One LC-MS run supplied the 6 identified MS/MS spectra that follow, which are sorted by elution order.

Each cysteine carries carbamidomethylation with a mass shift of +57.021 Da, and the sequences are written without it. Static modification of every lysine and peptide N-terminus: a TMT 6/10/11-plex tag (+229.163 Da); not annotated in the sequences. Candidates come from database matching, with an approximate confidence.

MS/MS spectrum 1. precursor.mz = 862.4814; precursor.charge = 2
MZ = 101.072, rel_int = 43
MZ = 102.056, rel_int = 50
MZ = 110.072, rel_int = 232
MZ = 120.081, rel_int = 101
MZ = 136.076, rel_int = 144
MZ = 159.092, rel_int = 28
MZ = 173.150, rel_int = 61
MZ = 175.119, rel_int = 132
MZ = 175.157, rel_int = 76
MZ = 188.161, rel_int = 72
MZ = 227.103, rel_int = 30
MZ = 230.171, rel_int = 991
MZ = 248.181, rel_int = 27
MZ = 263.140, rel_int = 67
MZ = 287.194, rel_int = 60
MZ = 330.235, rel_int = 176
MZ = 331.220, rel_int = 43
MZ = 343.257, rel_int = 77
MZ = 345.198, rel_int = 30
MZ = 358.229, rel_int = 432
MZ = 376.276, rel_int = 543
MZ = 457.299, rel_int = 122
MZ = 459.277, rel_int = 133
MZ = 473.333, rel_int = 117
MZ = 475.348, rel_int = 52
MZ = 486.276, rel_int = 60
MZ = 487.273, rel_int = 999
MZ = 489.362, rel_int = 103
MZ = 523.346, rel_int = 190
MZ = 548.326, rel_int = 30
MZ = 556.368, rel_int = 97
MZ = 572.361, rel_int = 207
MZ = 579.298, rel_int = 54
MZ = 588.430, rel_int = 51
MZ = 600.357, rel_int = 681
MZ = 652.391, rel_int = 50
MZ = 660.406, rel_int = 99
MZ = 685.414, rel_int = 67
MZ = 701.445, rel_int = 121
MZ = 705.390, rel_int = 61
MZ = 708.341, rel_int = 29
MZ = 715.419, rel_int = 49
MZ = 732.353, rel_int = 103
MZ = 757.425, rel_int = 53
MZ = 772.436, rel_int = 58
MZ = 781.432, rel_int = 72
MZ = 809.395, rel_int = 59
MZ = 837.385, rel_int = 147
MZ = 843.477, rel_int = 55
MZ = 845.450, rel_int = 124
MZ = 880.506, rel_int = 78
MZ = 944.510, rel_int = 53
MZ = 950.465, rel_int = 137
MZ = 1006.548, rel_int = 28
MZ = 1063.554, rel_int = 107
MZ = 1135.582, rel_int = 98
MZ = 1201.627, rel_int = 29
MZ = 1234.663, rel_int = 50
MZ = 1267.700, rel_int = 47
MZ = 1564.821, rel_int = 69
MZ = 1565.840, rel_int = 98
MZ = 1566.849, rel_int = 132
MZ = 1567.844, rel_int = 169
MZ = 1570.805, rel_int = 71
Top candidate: GYEEEIIHFK with an M+1 precursor (0.99)
Interpreted peaks:
imm. E	102.06
imm. H	110.07
imm. F	120.08
imm. Y	136.08
cleaved tag	230.17
b1	287.19
y1	376.28
y2	523.35
b3	579.30
y3	660.41
b4	708.34
a5	809.40
b5	837.39
b6	950.47
b7	1063.55

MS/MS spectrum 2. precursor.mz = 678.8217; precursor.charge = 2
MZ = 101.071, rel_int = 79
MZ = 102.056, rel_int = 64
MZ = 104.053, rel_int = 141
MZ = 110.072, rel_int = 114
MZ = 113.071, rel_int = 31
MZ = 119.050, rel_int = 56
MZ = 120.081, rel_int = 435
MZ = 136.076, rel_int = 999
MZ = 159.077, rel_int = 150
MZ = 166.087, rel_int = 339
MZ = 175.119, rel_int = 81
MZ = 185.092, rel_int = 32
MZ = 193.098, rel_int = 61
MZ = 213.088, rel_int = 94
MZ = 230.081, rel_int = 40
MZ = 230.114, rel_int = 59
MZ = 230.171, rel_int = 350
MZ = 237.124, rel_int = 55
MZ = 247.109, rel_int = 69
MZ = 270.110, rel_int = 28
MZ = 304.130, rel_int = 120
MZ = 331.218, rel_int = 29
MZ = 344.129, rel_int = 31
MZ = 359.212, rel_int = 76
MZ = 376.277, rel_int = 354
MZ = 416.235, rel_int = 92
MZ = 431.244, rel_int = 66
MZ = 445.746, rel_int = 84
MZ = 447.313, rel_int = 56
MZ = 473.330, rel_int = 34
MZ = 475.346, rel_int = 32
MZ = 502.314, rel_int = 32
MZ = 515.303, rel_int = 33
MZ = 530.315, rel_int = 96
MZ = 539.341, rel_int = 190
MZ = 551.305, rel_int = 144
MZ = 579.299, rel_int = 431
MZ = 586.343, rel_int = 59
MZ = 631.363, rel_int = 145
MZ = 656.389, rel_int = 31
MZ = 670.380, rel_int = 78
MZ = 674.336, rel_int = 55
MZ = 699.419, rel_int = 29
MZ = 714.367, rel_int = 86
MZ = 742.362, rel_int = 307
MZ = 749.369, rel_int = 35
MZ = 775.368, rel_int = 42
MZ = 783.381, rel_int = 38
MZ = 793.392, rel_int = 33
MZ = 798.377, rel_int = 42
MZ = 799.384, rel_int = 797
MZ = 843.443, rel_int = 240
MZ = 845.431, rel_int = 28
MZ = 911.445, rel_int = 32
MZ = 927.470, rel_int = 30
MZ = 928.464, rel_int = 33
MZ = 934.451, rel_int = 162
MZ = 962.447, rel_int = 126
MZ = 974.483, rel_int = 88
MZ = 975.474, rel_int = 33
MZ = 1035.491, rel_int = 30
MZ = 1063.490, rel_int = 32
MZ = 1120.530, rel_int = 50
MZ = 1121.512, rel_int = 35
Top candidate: EGYYGYTGAF (0.99)
Interpreted peaks:
imm. E	102.06
imm. F	120.08
imm. Y	136.08
internal-TG	159.08
y1	166.09
internal-TGA	230.11
cleaved tag	230.17
y2	237.12
a1	331.22
b1	359.21
b2	416.24
a3	551.31
b3	579.30
a4	714.37
b4	742.36
b5	799.38
a6	934.45
b6	962.45
b7	1063.49

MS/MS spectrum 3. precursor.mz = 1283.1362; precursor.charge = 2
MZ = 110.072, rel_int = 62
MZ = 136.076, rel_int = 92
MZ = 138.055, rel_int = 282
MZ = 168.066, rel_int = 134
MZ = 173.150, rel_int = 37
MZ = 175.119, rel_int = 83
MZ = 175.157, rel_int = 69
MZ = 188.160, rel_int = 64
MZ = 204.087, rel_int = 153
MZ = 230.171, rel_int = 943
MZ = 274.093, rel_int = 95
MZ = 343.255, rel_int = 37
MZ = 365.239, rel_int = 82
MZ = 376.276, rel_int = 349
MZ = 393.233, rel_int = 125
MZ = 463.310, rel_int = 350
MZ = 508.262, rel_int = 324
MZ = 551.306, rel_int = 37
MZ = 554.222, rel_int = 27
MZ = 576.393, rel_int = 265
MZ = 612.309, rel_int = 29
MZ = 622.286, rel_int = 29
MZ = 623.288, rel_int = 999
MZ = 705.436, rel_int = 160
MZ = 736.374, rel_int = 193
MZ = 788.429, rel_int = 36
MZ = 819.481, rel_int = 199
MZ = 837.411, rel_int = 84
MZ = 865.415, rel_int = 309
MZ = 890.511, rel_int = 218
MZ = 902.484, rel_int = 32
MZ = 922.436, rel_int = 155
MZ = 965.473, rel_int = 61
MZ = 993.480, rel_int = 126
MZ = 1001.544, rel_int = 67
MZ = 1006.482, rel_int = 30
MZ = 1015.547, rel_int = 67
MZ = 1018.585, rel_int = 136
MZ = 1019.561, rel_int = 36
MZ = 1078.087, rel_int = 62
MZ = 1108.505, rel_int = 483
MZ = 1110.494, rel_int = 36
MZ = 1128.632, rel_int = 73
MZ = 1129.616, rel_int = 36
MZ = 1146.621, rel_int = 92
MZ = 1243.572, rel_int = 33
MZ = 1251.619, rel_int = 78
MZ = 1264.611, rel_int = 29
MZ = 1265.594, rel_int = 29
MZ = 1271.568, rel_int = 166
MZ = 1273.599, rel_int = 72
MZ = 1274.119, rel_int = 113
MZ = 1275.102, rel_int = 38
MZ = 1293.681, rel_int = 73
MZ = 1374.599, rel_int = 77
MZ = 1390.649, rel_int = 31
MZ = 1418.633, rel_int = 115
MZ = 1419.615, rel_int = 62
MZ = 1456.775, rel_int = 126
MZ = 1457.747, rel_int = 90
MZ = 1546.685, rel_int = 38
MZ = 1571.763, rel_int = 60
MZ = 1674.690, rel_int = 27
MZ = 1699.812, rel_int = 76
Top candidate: YDDIEGAN[Deamidated]YFQQANELSK with an M+1 precursor (0.90)
Interpreted peaks:
imm. Y	136.08
cleaved tag	230.17
a1	365.24
y1	376.28
b1	393.23
y2	463.31
b2	508.26
internal-N[Deamidated]YFQ	554.22
y3	576.39
b3	623.29
y4	705.44
b4	736.37
y5	819.48
b5	865.42
y6	890.51
b6	922.44
a7	965.47
b7	993.48
y7-NH3	1001.54
y7	1018.59
b8	1108.51
y8-H2O	1128.63
y8-NH3	1129.62
y8	1146.62
a9	1243.57
b9	1271.57
prec-NH3++	1274.12
b10	1418.63
y10	1456.78
b11	1546.69

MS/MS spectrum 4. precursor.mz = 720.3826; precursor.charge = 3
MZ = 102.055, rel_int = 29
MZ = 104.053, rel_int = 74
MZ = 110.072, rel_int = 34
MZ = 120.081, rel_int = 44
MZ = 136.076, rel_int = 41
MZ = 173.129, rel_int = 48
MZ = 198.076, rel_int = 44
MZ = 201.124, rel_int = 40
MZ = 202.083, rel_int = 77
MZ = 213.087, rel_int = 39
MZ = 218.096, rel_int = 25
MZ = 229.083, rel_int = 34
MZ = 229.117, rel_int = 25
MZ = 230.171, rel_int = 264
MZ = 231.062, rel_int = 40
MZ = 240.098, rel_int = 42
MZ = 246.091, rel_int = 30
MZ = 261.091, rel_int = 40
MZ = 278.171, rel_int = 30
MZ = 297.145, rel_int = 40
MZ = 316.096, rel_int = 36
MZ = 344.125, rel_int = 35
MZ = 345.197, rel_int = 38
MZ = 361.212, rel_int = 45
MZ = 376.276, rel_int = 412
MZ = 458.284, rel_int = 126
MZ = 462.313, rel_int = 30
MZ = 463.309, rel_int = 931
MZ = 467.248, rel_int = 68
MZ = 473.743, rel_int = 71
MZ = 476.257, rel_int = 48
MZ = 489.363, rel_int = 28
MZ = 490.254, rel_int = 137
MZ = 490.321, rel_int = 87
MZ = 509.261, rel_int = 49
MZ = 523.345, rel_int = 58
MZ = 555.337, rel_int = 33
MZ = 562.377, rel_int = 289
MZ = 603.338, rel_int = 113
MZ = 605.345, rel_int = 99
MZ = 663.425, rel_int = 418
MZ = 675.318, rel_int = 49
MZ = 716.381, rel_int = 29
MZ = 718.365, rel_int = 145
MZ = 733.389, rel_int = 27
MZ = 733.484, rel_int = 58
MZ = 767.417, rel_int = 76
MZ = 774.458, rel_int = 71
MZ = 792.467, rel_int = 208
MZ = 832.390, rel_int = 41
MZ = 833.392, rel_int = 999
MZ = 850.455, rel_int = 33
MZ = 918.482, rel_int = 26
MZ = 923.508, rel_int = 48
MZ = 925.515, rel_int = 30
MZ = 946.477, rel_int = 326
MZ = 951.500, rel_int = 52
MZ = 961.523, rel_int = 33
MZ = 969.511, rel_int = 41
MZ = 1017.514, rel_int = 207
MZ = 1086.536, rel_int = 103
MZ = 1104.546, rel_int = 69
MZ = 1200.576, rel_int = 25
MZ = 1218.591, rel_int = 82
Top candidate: MEIN[Deamidated]DLASNM[Oxidation]ETVSK with an M+2 precursor (0.90)
Interpreted peaks:
imm. E	102.06
imm. M	104.05
internal-TV-CO	173.13
internal-TV	201.12
internal-SN	202.08
internal-IN[Deamidated]	229.12
cleaved tag	230.17
internal-N[Deamidated]D	231.06
b1	361.21
y1	376.28
y2	463.31
b2	490.25
y3	562.38
b3	603.34
y4	663.43
b4	718.37
y5-H2O	774.46
y5	792.47
b5	833.39
a6	918.48
b6	946.48
b7	1017.51
b8-H2O	1086.54
b8	1104.55
b9-H2O	1200.58
b9	1218.59

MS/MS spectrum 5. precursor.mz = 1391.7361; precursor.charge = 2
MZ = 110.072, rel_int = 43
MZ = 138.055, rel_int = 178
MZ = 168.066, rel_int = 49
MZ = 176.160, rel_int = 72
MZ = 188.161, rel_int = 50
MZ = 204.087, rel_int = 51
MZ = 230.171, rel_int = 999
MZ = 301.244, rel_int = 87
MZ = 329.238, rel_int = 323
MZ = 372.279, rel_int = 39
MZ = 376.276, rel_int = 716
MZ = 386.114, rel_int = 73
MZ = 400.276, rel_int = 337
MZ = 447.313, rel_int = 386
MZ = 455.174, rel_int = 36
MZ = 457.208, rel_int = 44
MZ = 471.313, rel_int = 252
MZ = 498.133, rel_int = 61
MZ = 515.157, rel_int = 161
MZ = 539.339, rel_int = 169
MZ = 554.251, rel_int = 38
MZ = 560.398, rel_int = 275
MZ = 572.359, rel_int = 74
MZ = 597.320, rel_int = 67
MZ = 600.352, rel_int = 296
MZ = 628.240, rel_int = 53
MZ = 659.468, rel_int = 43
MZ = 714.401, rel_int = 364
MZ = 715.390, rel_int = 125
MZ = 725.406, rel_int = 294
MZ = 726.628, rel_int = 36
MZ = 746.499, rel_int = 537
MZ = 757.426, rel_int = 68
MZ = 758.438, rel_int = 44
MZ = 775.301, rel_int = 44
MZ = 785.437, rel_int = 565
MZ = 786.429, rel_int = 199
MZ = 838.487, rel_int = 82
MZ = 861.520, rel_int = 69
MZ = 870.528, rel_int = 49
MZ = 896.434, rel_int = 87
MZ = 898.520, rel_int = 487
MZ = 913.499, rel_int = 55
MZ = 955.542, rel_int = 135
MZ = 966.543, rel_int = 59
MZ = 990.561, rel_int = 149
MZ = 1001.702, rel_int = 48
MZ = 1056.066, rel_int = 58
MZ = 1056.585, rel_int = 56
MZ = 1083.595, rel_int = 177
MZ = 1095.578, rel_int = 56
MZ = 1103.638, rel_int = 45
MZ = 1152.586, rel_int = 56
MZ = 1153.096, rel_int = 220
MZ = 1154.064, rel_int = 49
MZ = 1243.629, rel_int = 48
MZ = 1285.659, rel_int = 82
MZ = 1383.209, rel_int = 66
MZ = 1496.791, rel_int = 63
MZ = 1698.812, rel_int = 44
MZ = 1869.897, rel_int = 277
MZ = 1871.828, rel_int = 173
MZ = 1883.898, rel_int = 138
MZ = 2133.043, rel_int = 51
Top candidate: VAAENAIGQSDYTEIEDSVLAK with an M+1 precursor (0.99)
Interpreted peaks:
cleaved tag	230.17
a1	301.24
b1	329.24
a2	372.28
y1	376.28
b2	400.28
y2	447.31
b3	471.31
y3	560.40
a4	572.36
b4	600.35
y4	659.47
b5	714.40
y5	746.50
b6	785.44
y6	861.52
a7	870.53
b7	898.52
b8	955.54
y7	990.56
b9	1083.60
y8	1103.64
b11	1285.66
y11	1496.79

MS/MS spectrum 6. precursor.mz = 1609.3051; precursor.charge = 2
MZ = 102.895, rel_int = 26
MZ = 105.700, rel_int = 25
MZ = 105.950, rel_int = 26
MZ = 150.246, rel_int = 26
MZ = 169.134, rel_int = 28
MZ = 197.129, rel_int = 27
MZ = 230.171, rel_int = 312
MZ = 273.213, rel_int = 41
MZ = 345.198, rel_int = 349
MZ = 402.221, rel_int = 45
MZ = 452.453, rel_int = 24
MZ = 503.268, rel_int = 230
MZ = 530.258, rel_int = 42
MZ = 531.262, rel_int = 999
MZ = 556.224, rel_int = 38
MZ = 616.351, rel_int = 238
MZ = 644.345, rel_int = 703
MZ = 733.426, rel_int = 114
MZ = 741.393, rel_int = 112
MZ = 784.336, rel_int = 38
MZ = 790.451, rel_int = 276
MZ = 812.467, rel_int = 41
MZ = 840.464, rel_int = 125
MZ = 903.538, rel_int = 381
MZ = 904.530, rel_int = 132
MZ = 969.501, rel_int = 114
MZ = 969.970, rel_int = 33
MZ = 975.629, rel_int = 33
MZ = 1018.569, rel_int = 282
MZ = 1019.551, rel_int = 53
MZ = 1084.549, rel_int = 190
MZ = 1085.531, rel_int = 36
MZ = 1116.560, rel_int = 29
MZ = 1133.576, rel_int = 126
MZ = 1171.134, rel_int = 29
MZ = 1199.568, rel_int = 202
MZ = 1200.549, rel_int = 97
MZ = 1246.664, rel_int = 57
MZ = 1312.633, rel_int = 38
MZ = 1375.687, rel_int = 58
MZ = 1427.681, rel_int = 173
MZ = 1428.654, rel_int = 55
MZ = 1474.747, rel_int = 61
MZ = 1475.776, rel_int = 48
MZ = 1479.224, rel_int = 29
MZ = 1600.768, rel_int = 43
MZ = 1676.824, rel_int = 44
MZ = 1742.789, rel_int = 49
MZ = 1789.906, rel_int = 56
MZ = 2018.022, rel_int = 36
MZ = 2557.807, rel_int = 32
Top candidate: DGELPVEDDIDLSDVELDDLGKDEL with an M+1 precursor (0.99)
Interpreted peaks:
internal-PV-CO	169.13
internal-PV	197.13
cleaved tag	230.17
b1	345.20
b2	402.22
a3	503.27
b3	531.26
internal-PVEDD	556.22
a4	616.35
b4	644.35
y4	733.43
b5	741.39
y5	790.45
a6	812.47
b6	840.46
y6	903.54
b7	969.50
y7	1018.57
b8	1084.55
y8-NH3	1116.56
y8	1133.58
b9	1199.57
y9	1246.66
b10	1312.63
b11	1427.68
y13	1676.82
b14	1742.79
y14	1789.91
y16	2018.02

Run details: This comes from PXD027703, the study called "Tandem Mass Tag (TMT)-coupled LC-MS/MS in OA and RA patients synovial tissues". This sample is of Homo sapiens origin. Recorded for this sample: run type: fraction series; material: synovial tissue; mixed groups: rheumatoid arthritis pools and osteoarthritis pools; extract: high pH reversed-phase peptide fraction. enzyme=trypsin. The peptide ions were fragmented by HCD; the mass spectrometer was Q Exactive.